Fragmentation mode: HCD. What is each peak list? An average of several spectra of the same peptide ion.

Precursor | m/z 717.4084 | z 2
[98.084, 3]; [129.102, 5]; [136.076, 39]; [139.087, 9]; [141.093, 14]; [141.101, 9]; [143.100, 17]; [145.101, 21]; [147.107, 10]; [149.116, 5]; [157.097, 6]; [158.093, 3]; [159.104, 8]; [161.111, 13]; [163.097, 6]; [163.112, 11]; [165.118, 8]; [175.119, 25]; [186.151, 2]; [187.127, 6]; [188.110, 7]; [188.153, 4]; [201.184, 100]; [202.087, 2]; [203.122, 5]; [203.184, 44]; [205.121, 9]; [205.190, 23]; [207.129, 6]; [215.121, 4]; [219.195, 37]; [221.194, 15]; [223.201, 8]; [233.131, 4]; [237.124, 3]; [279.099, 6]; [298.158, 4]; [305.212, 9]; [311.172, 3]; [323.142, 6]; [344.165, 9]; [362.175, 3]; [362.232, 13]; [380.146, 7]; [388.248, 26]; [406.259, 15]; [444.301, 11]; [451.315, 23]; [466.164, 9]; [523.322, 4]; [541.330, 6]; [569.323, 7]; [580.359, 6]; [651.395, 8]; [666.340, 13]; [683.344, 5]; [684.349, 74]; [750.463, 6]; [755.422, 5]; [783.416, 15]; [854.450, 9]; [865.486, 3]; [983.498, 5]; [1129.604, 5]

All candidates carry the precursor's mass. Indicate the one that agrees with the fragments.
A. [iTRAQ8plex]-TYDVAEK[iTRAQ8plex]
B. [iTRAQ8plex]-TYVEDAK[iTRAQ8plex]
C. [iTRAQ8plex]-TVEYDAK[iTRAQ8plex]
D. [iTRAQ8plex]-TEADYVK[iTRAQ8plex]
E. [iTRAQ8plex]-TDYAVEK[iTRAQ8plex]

Select A ([iTRAQ8plex]-TYDVAEK[iTRAQ8plex]). Matched b and y ions: 11 for A, 5 for B, 3 for C, 3 for D and 7 for E.

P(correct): 0.99
What each peak is: y1 451.315; y2 580.359; y3 651.395; y4 750.463; y5 865.486; b1 406.259; b2 569.323; b3 684.349; b4 783.416; b5 854.450; b6 983.498; b3-H2O 666.340; a2 541.330; a4 755.422; imm. Y 136.076; tag ion 305.212